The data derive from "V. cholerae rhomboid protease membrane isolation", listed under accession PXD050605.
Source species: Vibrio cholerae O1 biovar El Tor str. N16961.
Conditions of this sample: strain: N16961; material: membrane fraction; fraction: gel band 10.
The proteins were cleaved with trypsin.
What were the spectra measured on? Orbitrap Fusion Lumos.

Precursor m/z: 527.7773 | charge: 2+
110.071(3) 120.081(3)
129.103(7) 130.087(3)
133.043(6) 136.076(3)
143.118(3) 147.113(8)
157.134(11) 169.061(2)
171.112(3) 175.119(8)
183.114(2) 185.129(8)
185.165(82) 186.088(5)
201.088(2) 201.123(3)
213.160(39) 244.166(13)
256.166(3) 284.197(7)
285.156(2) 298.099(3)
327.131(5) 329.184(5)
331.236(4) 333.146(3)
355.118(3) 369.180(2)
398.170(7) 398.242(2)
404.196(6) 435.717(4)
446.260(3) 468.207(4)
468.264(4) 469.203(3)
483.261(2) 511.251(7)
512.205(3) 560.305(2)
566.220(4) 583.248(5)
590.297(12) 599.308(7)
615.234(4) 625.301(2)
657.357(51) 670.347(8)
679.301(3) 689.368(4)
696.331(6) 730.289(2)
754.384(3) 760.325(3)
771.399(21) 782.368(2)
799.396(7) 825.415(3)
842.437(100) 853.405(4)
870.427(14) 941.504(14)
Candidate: ALAEAMGVHR
Estimated confidence: fairly confident
Chemical formula: C44H75N15O13S
Explained intensity: 14%
Bonds covered: 6 of 9
Precursor neutral mass: 1053.540 Da
Assigned peaks:
m/z 110.071: Imm-H
m/z 157.134: a2
m/z 175.119: y1
m/z 185.129: b2
m/z 256.166: b3
m/z 435.717: y8(2+)
m/z 468.264: y4
m/z 599.308: y5
m/z 670.347: y6
m/z 782.368: y7-17
m/z 799.396: y7
m/z 853.405: y8-17
m/z 870.427: y8
Likely interfering peptide: IVANPNDAIK [z=2] - y1 147.113, b2 213.160, b3 284.197, y3 331.236, b4 398.242, y4 446.260, y5 560.305, y6 657.357, y7 771.399, y8 842.437, y9 941.504